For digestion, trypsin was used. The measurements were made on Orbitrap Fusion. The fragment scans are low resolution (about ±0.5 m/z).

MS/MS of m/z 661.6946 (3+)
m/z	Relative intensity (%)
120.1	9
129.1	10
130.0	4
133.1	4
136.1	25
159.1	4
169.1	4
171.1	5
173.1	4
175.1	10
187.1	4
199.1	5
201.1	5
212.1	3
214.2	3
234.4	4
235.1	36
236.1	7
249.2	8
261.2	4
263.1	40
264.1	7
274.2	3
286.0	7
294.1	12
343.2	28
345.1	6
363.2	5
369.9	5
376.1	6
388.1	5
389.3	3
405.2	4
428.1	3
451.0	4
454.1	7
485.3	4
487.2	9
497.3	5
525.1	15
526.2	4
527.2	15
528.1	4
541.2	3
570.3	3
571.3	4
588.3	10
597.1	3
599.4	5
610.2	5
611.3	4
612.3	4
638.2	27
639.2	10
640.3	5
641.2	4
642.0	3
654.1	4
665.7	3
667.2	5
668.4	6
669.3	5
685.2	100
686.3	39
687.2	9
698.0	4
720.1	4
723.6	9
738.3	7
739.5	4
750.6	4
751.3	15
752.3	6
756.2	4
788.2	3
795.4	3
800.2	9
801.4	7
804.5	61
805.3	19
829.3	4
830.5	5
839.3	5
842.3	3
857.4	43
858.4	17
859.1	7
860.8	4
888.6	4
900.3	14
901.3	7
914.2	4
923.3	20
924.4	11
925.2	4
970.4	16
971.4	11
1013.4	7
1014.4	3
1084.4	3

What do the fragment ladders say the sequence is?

Given a precursor m/z of 661.6946 and a charge of 3+, the neutral mass equals 1982.062 Da.

Beginning at water plus a proton (19.018), read the y ions from the C-terminus:
y1 175.1: +156.1 = R
y2 274.2: +99.1 = V
y3 388.1: +113.9 = N
y4 487.2: +99.1 = V
y5 588.3: +101.1 = T
y6 685.2: +96.9 = P
y7 800.2: +115.0 = D
y8 857.4: +57.2 = G
y9 970.4: +113.0 = L/I
The whole peptide (MH+) lies 1012.7 above the last y ion, matching an unread stretch

The b ladder begins at 1.007 (a proton) and is read from the N-terminus:
b2 263.1: +262.1 = a gap that fits D + F, or D + M(+15.99), or M + M, or V + Y (order open)
b3 376.1: +113.0 = L/I
b? 829.3: +453.2 = an unread stretch
b? 900.3: +71.0 = A
b? 1013.4: +113.1 = L/I

So far the sequence reads [262.1]L[453.2]ALLGDPTVNVR, with masses in place of the unread parts. L is written for L/I.

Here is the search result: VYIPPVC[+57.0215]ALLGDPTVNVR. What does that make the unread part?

VY accounts for the 262.1 gap (calc. 262.132).
PPVC[+57.0215] accounts for the 453.2 gap (calc. 453.205).
Total: 1982.066 Da calculated, 1982.062 Da from the precursor.

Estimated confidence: 99%
Explained peaks:
m/z 175.1: y1
m/z 274.2: y2
m/z 388.1: y3
m/z 487.2: y4
m/z 588.3: y5
m/z 685.2: y6
m/z 343.2: y6++
m/z 800.2: y7
m/z 857.4: y8
m/z 970.4: y9
m/z 804.5: y15++
m/z 263.1: b2
m/z 376.1: b3
m/z 829.3: b7
m/z 900.3: b8
m/z 1013.4: b9
m/z 235.1: a2
m/z 136.1: imm Y
m/z 686.3: y6 iso1
m/z 858.4: y8 iso1
m/z 901.3: b8 iso1
m/z 971.4: y9 iso1
m/z 1014.4: b9 iso1